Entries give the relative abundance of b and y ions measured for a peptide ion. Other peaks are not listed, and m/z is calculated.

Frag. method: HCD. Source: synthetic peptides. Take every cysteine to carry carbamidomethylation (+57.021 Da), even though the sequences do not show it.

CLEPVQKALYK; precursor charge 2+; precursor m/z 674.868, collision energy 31
BEGIN PEAKS
    147.11 12 (y1)
    274.12 66 (b2)
    310.18 18 (y2)
    403.16 52 (b3)
    423.26 5 (y3)
    463.74 3 (b8 2+)
    473.79 22 (y8 2+)
    494.30 10 (y4)
    500.22 2 (b4)
    538.31 4 (y9 2+)
    594.85 2 (y10 2+)
    599.29 2 (b5)
    622.39 10 (y5)
    727.34 3 (b6)
    750.45 10 (y6)
    849.52 6 (y7)
    855.44 1 (b7)
    926.48 6 (b8)
    946.57 100 (y8)
    1039.56 9 (b9)
    1075.61 31 (y9)
    1188.70 2 (y10)
    1202.62 2 (b10)
END PEAKS

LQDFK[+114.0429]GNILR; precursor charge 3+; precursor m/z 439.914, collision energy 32
BEGIN PEAKS
    175.12 23 (y1)
    242.15 15 (b2)
    288.20 28 (y2)
    357.18 12 (b3)
    401.29 20 (y3)
    407.75 6 (y6 2+)
    481.28 6 (y7 2+)
    504.25 3 (b4)
    515.33 16 (y4)
    572.35 100 (y5)
    803.40 1 (b6)
    814.49 15 (y6)
    961.56 3 (y7)
    1076.58 2 (y8)
END PEAKS

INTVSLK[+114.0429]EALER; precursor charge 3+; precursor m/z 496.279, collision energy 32
BEGIN PEAKS
    175.12 24 (y1)
    228.13 31 (b2)
    304.16 19 (y2)
    329.18 12 (b3)
    417.25 28 (y3)
    428.25 4 (b4)
    430.24 28 (y6 2+)
    486.78 13 (y7 2+)
    488.28 60 (y4)
    530.29 25 (y8 2+)
    579.83 12 (y9 2+)
    617.33 100 (y5)
    630.35 13 (y10 2+)
    687.37 8 (y11 2+)
    859.46 53 (y6)
    972.55 20 (y7)
    1059.58 93 (y8)
    1158.65 10 (y9)
END PEAKS

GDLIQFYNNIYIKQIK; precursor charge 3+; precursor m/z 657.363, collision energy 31
BEGIN PEAKS
    147.11 15 (y1)
    173.06 5 (b2)
    260.20 10 (y2)
    286.14 100 (b3)
    388.26 10 (y3)
    399.22 11 (b4)
    516.35 24 (y4)
    567.34 18 (y9 2+)
    629.43 12 (y5)
    648.87 32 (y10 2+)
    722.40 62 (y11 2+)
    786.43 64 (y12 2+)
    792.50 45 (y6)
    842.97 31 (y13 2+)
    855.95 8 (b14 2+)
    899.52 2 (y14 2+)
    905.58 11 (y7)
    1019.62 13 (y8)
    1133.67 21 (y9)
    1296.73 15 (y10)
    1443.80 3 (y11)
END PEAKS

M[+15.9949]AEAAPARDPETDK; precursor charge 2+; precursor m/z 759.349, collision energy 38
BEGIN PEAKS
    147.11 30 (y1)
    219.08 65 (b2)
    262.14 26 (y2)
    348.12 49 (b3)
    363.19 35 (y3)
    419.16 18 (b4)
    492.23 5 (y4)
    514.75 16 (y9 2+)
    550.27 9 (y10 2+)
    585.79 5 (y11 2+)
    589.28 82 (y5)
    650.31 6 (y12 2+)
    685.83 5 (y13 2+)
    860.41 9 (y7)
    929.41 25 (b9)
    931.45 8 (y8)
    1028.50 100 (y9)
    1099.54 33 (y10)
    1170.57 41 (y11)
    1299.62 19 (y12)
    1370.65 8 (y13)
END PEAKS

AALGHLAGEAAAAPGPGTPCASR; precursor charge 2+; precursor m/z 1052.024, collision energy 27
BEGIN PEAKS
    175.12 2 (y1)
    450.25 14 (b5)
    563.33 28 (b6)
    590.27 15 (y5)
    634.37 21 (b7)
    691.39 5 (b8)
    820.43 19 (b9)
    845.39 7 (y8)
    891.47 15 (b10)
    895.93 9 (y19 2+)
    902.41 4 (y9)
    924.44 7 (y20 2+)
    962.51 19 (b11)
    980.99 7 (y21 2+)
    999.47 100 (y10)
    1033.54 31 (b12)
    1070.50 29 (y11)
    1104.58 73 (b13)
    1141.54 19 (y12)
    1212.58 14 (y13)
    1258.65 3 (b15)
    1283.62 13 (y14)
    1412.66 4 (y15)
    1469.68 17 (y16)
    1513.78 4 (b18)
    1540.72 19 (y17)
    1653.80 6 (y18)
END PEAKS

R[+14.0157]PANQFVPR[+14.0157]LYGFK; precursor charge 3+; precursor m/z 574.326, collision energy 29
BEGIN PEAKS
    147.11 29 (y1)
    291.16 15 (b5 2+)
    294.18 6 (y2)
    364.70 7 (b6 2+)
    447.76 6 (y7 2+)
    581.32 31 (b5)
    685.89 14 (b11 2+)
    714.40 66 (b12 2+)
    728.38 28 (b6)
    787.93 100 (b13 2+)
    827.45 11 (b7)
    894.52 53 (y7)
    993.59 6 (y8)
END PEAKS

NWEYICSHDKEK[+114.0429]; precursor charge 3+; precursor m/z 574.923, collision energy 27
BEGIN PEAKS
    261.16 16 (y1)
    301.13 15 (b2)
    390.20 7 (y2)
    430.17 9 (b3)
    509.22 16 (y7 2+)
    518.29 17 (y3)
    565.77 39 (y8 2+)
    633.32 7 (y4)
    647.30 75 (y9 2+)
    711.82 100 (y10 2+)
    770.38 7 (y5)
    804.86 10 (y11 2+)
    857.41 9 (y6)
    1017.44 15 (y7)
END PEAKS

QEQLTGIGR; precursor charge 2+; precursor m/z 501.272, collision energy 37
BEGIN PEAKS
    175.12 18 (y1)
    232.14 24 (y2)
    252.15 2 (y5 2+)
    258.11 17 (b2)
    345.22 8 (y3)
    386.17 6 (b3)
    402.25 56 (y4)
    503.29 100 (y5)
    616.38 53 (y6)
    744.44 54 (y7)
    873.48 12 (y8)
END PEAKS

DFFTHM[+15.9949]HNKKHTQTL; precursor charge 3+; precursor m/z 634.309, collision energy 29
BEGIN PEAKS
    132.10 14 (y1)
    233.15 46 (y2)
    263.10 57 (b2)
    361.21 4 (y3)
    410.17 11 (b3)
    485.28 7 (y8 2+)
    511.22 7 (b4)
    523.71 7 (b8 2+)
    553.81 7 (y9 2+)
    599.31 21 (y5)
    627.32 14 (y10 2+)
    651.81 7 (b10 2+)
    695.85 50 (y11 2+)
    746.38 68 (y12 2+)
    770.86 11 (b12 2+)
    795.31 4 (b6)
    819.91 100 (y13 2+)
    834.89 25 (b13 2+)
    855.50 4 (y7)
    885.41 7 (b14 2+)
    1106.61 4 (y9)
END PEAKS